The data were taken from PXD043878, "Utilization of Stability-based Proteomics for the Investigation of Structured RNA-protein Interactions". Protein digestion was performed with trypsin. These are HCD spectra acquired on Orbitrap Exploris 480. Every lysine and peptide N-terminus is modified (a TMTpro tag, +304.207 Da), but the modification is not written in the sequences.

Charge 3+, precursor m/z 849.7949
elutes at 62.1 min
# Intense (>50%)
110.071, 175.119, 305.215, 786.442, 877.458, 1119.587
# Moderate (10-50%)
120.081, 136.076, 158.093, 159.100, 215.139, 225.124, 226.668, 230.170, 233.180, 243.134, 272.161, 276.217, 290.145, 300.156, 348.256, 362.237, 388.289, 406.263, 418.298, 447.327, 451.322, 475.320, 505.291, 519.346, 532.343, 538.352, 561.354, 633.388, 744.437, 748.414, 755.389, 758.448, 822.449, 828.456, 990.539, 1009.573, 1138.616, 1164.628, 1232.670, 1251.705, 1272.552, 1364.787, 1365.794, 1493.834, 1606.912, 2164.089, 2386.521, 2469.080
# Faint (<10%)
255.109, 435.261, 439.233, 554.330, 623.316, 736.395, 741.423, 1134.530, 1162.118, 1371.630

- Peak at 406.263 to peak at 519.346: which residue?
  The observed gap, 113.083, agrees with the residue mass of leucine or isoleucine (L/I), 113.084.

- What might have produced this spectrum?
  TLNDELEIIEGM[+15.9949]KFDR (prob. 99%)

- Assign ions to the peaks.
  120.08: immonium F
158.09: y1-NH3
175.12: y1
290.15: y2
300.16: internal-IEG
305.22: cleaved tag
406.26: b1
435.26: y4(2+)
519.35: b2
633.39: b3
748.41: b4
828.46: precursor-CH4SO(3+)
877.46: b5
990.54: b6
1009.57: y6-CH4SO
1119.59: b7
1138.62: y7-CH4SO
1232.67: b8
1251.71: y8-CH4SO
1364.79: y9-CH4SO
1365.79: y9-CH4SO+i
1493.83: y10-CH4SO
1606.91: y11-CH4SO

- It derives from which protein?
  60 kDa heat shock protein, mitochondrial (HSPD1, P10809), residues 206 to 221.